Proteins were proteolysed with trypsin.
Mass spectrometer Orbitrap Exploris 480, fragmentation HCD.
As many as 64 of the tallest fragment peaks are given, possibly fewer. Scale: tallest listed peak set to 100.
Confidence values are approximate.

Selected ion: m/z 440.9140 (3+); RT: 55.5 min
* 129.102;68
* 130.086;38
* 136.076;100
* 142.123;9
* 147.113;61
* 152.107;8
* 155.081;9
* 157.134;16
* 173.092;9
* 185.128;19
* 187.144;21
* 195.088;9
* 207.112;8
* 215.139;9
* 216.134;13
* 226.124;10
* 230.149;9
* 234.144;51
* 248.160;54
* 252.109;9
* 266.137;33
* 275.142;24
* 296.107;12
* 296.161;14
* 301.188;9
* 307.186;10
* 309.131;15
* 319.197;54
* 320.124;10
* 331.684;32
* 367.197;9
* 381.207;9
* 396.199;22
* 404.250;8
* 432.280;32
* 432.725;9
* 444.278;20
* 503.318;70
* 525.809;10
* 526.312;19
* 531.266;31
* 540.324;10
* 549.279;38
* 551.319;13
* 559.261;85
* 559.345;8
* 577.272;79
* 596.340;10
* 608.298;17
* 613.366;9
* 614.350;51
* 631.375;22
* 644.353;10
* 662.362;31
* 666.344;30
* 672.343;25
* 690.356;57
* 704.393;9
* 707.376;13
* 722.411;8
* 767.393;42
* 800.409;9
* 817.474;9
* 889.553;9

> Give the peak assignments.
147.113 y1; 248.160 y2; 319.197 y3; 432.280 y4; 503.318 y5; 631.375 y6; 596.340 y11^2; 577.272 b5; 690.356 b6; 129.102 y1-18; 130.086 y1-17; 230.149 y2-18; 301.188 y3-18; 613.366 y6-18; 614.350 y6-17; 307.186 y6-18^2; 396.199 b4-18; 559.261 b5-18; 672.343 b6-18; 800.409 b7-18; 173.092 a2; 549.279 a5; 662.362 a6; 157.134 int. AL-28; 185.128 int. AL; 136.076 immonium Y

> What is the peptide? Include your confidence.
1) EARGYLQALATK, probability 0.99

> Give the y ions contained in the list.
y1, y2, y3, y4, y5, y6 and y11.